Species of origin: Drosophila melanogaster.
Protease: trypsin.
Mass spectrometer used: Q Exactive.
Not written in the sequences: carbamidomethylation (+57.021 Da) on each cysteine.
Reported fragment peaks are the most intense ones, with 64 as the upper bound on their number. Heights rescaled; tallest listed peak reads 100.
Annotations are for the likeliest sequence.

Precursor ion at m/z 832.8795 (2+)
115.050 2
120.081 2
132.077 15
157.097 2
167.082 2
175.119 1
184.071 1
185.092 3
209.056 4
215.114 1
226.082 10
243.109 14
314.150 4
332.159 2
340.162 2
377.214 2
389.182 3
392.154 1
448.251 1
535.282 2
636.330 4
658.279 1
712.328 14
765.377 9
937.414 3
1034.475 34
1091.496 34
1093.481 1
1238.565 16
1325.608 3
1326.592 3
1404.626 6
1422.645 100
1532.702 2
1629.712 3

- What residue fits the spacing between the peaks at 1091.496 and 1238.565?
  Peak-to-peak difference 147.069; matches phenylalanine (F), residue mass 147.068.

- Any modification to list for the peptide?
  The answer is no.

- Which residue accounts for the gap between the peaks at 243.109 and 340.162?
  The distance between the peaks is 97.053, which fits the residue mass of proline (P), 97.053.

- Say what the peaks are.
  175.119 -> y1 +R, 377.214 -> y3 +TT, 448.251 -> y4 +A, 535.282 -> y5 +S, 636.330 -> y6 +T, 765.377 -> y7 +E, 937.414 -> y9 +GD, 1034.475 -> y10 +P, 1091.496 -> y11 +G, 1238.565 -> y12 +F, 1325.608 -> y13 +S, 1422.645 -> y14 +P, 243.109 -> b2 +NQ, 340.162 -> b3 +P, 1404.626 -> y14-H2O, 1532.702 -> y15-H2O, 226.082 -> b2-NH3, 215.114 -> a2, 157.097 -> PS-CO internal, 167.082 -> PS-H2O internal, 185.092 -> PS internal, 314.150 -> PSF-H2O internal, 332.159 -> PSF internal, 389.182 -> PSFG internal, 120.081 -> Imm-F

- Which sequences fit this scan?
  NQPSFGPGDETSATTR
Conf.: confident

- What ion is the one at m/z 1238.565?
  m/z: 1238.565 | Ion: y12 | Description: the last 12 residues (FGPGDETSATTR), charge 1+